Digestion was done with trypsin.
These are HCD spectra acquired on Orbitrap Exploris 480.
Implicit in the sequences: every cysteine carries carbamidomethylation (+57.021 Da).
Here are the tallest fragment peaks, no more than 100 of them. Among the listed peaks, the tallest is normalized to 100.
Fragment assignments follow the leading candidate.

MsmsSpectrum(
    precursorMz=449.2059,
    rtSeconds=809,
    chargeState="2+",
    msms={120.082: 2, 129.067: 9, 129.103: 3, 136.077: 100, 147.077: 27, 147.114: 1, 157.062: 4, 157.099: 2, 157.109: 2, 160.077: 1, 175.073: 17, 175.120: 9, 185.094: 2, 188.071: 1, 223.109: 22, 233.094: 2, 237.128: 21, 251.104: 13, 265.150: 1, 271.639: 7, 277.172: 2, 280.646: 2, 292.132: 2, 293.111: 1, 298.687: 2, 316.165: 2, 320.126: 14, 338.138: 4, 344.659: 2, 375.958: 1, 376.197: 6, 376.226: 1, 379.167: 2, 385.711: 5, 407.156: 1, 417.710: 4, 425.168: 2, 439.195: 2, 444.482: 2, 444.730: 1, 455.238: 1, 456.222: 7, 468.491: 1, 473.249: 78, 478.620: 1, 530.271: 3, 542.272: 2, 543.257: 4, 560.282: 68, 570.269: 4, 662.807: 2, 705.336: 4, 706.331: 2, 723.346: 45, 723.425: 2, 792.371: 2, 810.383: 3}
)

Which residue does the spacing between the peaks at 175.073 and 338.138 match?
The residue matching the gap of 163.065 is tyrosine (Y), residue mass 163.063.

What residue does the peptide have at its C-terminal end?
Arginine, i.e. R.

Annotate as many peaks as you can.
y1 +R at 175.120, y3 +SN at 376.197, y4 +P at 473.249, y4^2+ at 237.128, y5 +S at 560.282, y5^2+ at 280.646, y6 +Y at 723.346, y7 +S at 810.383, b2 +SS at 175.073, b3 +Y at 338.138, b4 +S at 425.168, y1-18 at 157.109, y4-18 at 455.238, y4-17 at 456.222, y5-18 at 542.272, y5-17 at 543.257, y5-18^2+ at 271.639, y6-18 at 705.336, y7-18 at 792.371, b2-18 at 157.062, b3-18 at 320.126, b4-18 at 407.156, a2 at 147.077, int(SP-28) at 157.099, int(SP) at 185.094, int(SY-28) at 223.109, int(SY-18) at 233.094, int(SY) at 251.104, imm. Y at 136.077

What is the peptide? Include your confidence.
SSYSPSNR, 99%

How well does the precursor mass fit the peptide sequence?
The calculated m/z equals 449.2067; accordingly, the error equals -1.7 ppm.